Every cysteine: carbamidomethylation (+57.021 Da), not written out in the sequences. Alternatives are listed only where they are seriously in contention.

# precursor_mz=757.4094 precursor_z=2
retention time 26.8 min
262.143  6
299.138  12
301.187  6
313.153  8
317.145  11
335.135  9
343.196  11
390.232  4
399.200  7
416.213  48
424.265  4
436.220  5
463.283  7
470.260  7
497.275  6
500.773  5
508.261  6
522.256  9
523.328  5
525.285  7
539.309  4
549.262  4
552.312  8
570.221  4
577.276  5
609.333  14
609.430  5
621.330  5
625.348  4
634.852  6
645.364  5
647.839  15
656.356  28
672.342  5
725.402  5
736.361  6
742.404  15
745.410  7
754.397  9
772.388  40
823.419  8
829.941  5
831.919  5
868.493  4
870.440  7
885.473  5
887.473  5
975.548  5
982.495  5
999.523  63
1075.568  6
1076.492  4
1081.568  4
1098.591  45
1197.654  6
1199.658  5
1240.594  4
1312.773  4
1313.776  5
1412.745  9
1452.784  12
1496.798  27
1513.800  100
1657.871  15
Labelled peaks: 552.312 -> y4, 609.333 -> y5, 772.388 -> y6, 885.473 -> y7, 999.523 -> y8, 1098.591 -> y9, 1197.654 -> y10, 656.356 -> y11++, 1412.745 -> y12, 317.145 -> b3, 416.213 -> b4, 742.404 -> b7, 982.495 -> y8-NH3, 1081.568 -> y9-NH3, 647.839 -> y11-NH3++, 299.138 -> b3-H2O, 497.275 -> b5-H2O, 1513.800 -> prec, 335.135 -> internal-YGN
Peptide candidates: {"TTNVVNIYGNYKK": "very high"}
Calculated monoisotopic mass: 1512.7936 Da | Observed mass: 1512.804 Da | Cleavage: one end was not made by the enzyme

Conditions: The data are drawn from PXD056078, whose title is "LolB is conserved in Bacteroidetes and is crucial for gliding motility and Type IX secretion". The biological source of the sample is Flavobacterium johnsoniae. The protease used was trypsin. Instrument: timsTOF Pro.